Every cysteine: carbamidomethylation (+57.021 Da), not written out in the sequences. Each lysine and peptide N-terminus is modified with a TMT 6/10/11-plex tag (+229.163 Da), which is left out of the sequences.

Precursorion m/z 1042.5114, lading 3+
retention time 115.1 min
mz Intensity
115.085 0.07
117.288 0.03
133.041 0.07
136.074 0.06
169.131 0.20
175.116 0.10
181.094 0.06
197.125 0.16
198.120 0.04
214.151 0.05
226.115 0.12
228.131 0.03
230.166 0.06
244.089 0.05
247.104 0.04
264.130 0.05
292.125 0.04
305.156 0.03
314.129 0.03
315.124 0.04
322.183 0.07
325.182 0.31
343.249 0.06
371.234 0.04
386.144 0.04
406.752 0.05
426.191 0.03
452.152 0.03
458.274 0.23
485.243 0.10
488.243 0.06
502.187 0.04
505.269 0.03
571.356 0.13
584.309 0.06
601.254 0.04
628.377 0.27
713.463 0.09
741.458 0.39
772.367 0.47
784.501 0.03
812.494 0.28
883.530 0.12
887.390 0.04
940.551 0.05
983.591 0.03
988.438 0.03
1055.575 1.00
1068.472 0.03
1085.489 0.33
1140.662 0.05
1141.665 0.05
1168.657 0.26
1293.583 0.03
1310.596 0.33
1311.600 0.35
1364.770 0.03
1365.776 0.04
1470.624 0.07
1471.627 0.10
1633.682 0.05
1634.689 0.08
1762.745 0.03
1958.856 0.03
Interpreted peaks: 133.041: C(cam) immonium; 136.074: Y immonium; 169.131: internal-PV-CO; 175.116: y1; 197.125: internal-PV; 198.120: internal-PQ-CO; 226.115: internal-PQ; 228.131: internal-VQ; 230.166: whole tag; 244.089: internal-AGD; 264.130: internal-QY-CO; 292.125: internal-QY; 305.156: y2-NH3; 314.129: internal-PTN(deam); 315.124: internal-AAGD; 322.183: y2; 325.182: internal-PVQ; 343.249: b1; 386.144: internal-CPQ; 452.152: internal-QYC; 458.274: b2; 485.243: y3; 488.243: internal-PVQY; 502.187: internal-PTN(deam)GM; 571.356: b3; 584.309: y4; 601.254: internal-PTN(deam)GMV; 628.377: b4; 713.463: a5; 741.458: b5; 772.367: y6; 784.501: a6; 812.494: b6; 883.530: b7; 887.390: y7; 940.551: b8; 988.438: y8; 1055.575: b9; 1068.472: y9-NH3; 1085.489: y9; 1140.662: a10; 1141.665: a10 13C; 1168.657: b10; 1293.583: y11-NH3; 1310.596: y11; 1311.600: y11 13C; 1364.770: b12; 1365.776: b12 13C; 1470.624: y12; 1471.627: y12 13C; 1633.682: y13; 1634.689: y13 13C
Candidates:
#1 LDIGLAAGDIPVQYCPQPTN(deam)GMVYFR (prob. 0.99)
Formula: C138[13C]4H218N33[15N]O41S2
Error: -14.1 ppm
Intensity explained: 93%
Bonds covered: 22 of 25
From protein: Presequence protease, mitochondrial (Pitrm1, Q8K411)
Protein positions: 574-599
Measured neutral mass: 3124.512 Da
Residues the ladder does not order: P11-V12, P16-Q17, G21-M22

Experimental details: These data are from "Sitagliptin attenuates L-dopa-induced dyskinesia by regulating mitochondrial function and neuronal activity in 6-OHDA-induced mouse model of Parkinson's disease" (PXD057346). The biological source of the sample is Mus musculus. The sample: run type: fraction series; material: striatum; mixed conditions: vehicle + L-dopa and sitagliptin + L-dopa; fraction: fraction 07. Peptides were generated by digestion with trypsin. Fragment spectra were generated by HCD and measured on Orbitrap Exploris 240.